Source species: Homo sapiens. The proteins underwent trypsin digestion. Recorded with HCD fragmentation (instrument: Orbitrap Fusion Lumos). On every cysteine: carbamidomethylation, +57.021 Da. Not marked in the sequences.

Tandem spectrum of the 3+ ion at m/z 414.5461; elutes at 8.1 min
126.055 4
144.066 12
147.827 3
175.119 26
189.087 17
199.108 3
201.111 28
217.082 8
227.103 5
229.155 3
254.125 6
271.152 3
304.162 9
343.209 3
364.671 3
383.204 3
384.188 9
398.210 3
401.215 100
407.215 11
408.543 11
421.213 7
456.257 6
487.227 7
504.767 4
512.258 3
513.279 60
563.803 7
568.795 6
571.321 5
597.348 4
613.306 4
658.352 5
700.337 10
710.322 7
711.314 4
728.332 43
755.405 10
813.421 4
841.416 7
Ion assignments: none made
Possible sequences: no reliable match
Measured neutral mass: 1240.616 Da